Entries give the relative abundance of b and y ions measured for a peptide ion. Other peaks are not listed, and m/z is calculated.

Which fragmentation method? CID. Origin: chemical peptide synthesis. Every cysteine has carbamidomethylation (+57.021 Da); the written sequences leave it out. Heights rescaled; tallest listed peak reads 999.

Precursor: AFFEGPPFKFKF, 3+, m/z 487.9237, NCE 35
(166.086 19) (y1+)
(219.113 68) (b2+)
(221.128 1) (y3++)
(285.176 1) (y4++)
(294.181 3) (y2+)
(366.181 14) (b3+)
(407.237 8) (y6++)
(441.250 3) (y3+)
(455.763 38) (y7++)
(495.224 5) (b4+)
(511.261 1) (b9++)
(548.795 99) (y9++)
(552.245 5) (b5+)
(569.345 7) (y4+)
(584.795 2) (b10++)
(622.329 999) (y10++)
(648.842 6) (b11++)
(649.298 7) (b6+)
(695.863 17) (y11++)
(716.413 3) (y5+)
(746.351 1) (b7+)
(813.466 14) (y6+)
(893.419 1) (b8+)
(910.519 1) (y7+)
(967.540 1) (y8+)
(1021.514 1) (b9+)
(1168.583 1) (b10+)

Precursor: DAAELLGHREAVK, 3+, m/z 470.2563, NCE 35
(147.113 5) (y1+)
(159.113 90) (y3++)
(187.071 97) (b2+)
(246.181 1) (y2+)
(258.108 30) (b3+)
(301.685 4) (y5++)
(317.218 3) (y3+)
(370.214 13) (y6++)
(387.151 18) (b4+)
(398.725 57) (y7++)
(404.203 2) (b8++)
(446.261 7) (y4+)
(455.267 55) (y8++)
(482.254 7) (b9++)
(500.235 10) (b5+)
(511.809 103) (y9++)
(546.775 5) (b10++)
(576.330 325) (y10++)
(582.294 8) (b11++)
(611.849 999) (y11++)
(631.828 24) (b12++)
(647.367 13) (y12++)
(670.341 3) (b7+)
(739.421 2) (y6+)
(796.442 2) (y7+)
(807.400 2) (b8+)
(909.526 1) (y8+)
(1022.611 1) (y9+)

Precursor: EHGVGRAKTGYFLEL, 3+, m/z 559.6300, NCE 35
(212.103 6) (b4++)
(261.145 225) (y2+)
(267.109 206) (b2+)
(318.664 13) (b6++)
(324.130 34) (b3+)
(354.183 22) (b7++)
(374.229 63) (y3+)
(418.230 10) (b8++)
(423.199 46) (b4+)
(480.220 40) (b5+)
(485.766 70) (y8++)
(497.265 31) (b10++)
(521.284 82) (y9++)
(521.297 82) (y4+)
(578.797 32) (b11++)
(599.335 11) (y10++)
(636.321 22) (b6+)
(652.331 138) (b12++)
(677.380 170) (y12++)
(684.360 47) (y5+)
(705.891 969) (y13++)
(708.873 999) (b13++)
(741.382 35) (y6+)
(773.394 924) (b14++)
(835.453 7) (b8+)
(842.429 14) (y7+)
(936.501 3) (b9+)
(970.524 7) (y8+)
(993.522 2) (b10+)
(1041.562 9) (y9+)
(1156.586 1) (b11+)

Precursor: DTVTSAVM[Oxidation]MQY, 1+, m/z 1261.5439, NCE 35
(417.198 5) (b4+)
(441.180 6) (y3+)
(504.230 8) (b5+)
(575.267 48) (b6+)
(588.216 216) (y4+)
(674.336 174) (b7+)
(687.284 122) (y5+)
(758.321 98) (y6+)
(821.371 317) (b8+)
(845.353 130) (y7+)
(946.401 261) (y8+)
(952.411 499) (b9+)
(1045.469 109) (y9+)
(1080.470 999) (b10+)
(1146.517 22) (y10+)

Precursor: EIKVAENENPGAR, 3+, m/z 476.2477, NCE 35
(175.119 16) (y1+)
(186.118 1) (b3++)
(200.619 293) (y4++)
(243.134 10) (b2+)
(246.156 13) (y2+)
(257.640 168) (y5++)
(271.171 1) (b5++)
(303.178 72) (y3+)
(322.162 49) (y6++)
(335.692 4) (b6++)
(379.183 163) (y7++)
(392.714 22) (b7++)
(400.230 999) (y4+)
(443.704 43) (y8++)
(457.235 92) (b8++)
(470.297 65) (b4+)
(479.223 2) (y9++)
(514.256 603) (b9++)
(514.273 603) (y5+)
(528.757 20) (y10++)
(541.334 28) (b5+)
(562.783 3) (b10++)
(591.293 1) (b11++)
(592.805 92) (y11++)
(626.812 6) (b12++)
(643.316 63) (y6+)
(649.347 8) (y12++)
(670.377 16) (b6+)
(757.359 21) (y7+)
(784.420 7) (b7+)
(913.463 16) (b8+)
(1027.505 11) (b9+)

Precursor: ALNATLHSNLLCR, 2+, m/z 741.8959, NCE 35
(299.171 114) (b3+)
(335.150 61) (y2+)
(361.203 2) (b7++)
(370.208 75) (b4+)
(404.719 3) (b8++)
(448.234 109) (y3+)
(450.229 107) (y7++)
(471.256 77) (b5+)
(506.771 30) (y8++)
(518.283 14) (b10++)
(557.295 66) (y9++)
(561.318 70) (y4+)
(574.825 8) (b11++)
(584.340 81) (b6+)
(592.814 138) (y10++)
(649.835 329) (y11++)
(654.840 17) (b12++)
(675.361 162) (y5+)
(706.377 111) (y12++)
(721.399 182) (b7+)
(762.393 494) (y6+)
(808.431 78) (b8+)
(899.452 999) (y7+)
(922.474 34) (b9+)
(1012.536 368) (y8+)
(1035.558 85) (b10+)
(1113.583 194) (y9+)
(1148.642 77) (b11+)
(1184.620 40) (y10+)
(1298.663 41) (y11+)
(1308.673 68) (b12+)
(1411.747 2) (y12+)

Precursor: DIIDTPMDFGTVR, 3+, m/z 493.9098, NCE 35
(175.119 15) (y1+)
(188.121 8) (y3++)
(229.118 395) (b2+)
(274.187 22) (y2+)
(290.166 51) (y5++)
(342.202 121) (b3+)
(347.680 57) (y6++)
(375.235 74) (y3+)
(413.200 22) (y7++)
(432.257 250) (y4+)
(457.229 87) (b4+)
(461.726 114) (y8++)
(512.250 74) (y9++)
(558.277 86) (b5+)
(569.763 250) (y10++)
(579.325 107) (y5+)
(626.306 999) (y11++)
(655.330 171) (b6+)
(682.848 20) (y12++)
(694.352 54) (y6+)
(786.370 54) (b7+)
(825.392 3) (y7+)
(901.397 122) (b8+)
(922.445 9) (y8+)
(1023.493 3) (y9+)
(1048.466 2) (b9+)
(1105.487 1) (b10+)
(1138.520 1) (y10+)

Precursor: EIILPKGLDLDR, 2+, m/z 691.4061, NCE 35
(243.134 123) (b2+)
(290.146 5) (y2+)
(356.218 160) (b3+)
(376.239 1) (b7++)
(403.230 175) (y3+)
(408.732 31) (y7++)
(457.259 131) (y8++)
(469.302 37) (b4+)
(490.295 3) (b9++)
(513.801 123) (y9++)
(518.257 28) (y4+)
(566.355 5) (b5+)
(570.343 162) (y10++)
(604.350 1) (b11++)
(626.885 72) (y11++)
(631.341 25) (y5+)
(688.362 2) (y6+)
(751.471 4) (b7+)
(816.457 42) (y7+)
(864.555 9) (b8+)
(913.510 999) (y8+)
(979.582 126) (b9+)
(1026.594 136) (y9+)
(1092.666 3) (b10+)
(1139.678 55) (y10+)
(1207.693 70) (b11+)
(1252.762 1) (y11+)